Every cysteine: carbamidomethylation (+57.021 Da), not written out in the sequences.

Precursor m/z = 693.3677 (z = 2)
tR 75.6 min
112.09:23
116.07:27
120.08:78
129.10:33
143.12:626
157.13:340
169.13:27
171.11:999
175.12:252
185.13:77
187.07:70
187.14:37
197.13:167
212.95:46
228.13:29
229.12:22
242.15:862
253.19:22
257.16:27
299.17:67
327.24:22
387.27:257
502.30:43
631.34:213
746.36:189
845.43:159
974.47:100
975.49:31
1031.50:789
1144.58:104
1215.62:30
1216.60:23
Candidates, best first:
#1 GLAIGEVDEDIVR	secure
Chemical formula: C59H100N16O22 | Calculated monoisotopic mass: 1384.7198 Da | Mass error: +0.7 ppm | Bonds covered: 10 of 12 | Neutral mass: 1384.721 Da
Annotation: 171.11 = b2 | 242.15 = b3 | 1031.50 = y9 | 143.12 = a2 | 157.13 = LA-28 internal | 387.27 = y3 | 175.12 = y1 | 631.34 = y5 | 746.36 = y6 | 845.43 = y7 | 1144.58 = y10 | 974.47 = y8 | 185.13 = LA internal | 187.07 = GE internal | 502.30 = y4 | 1215.62 = y11 | 257.16 = y2-17 | 112.09 = imm R-17 | 229.12 = EV internal

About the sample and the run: Sample from Microbacterium sp. LEw-1055. Experimental condition: strain: Viu22. Cleaved with trypsin. Data acquired on Q Exactive HF.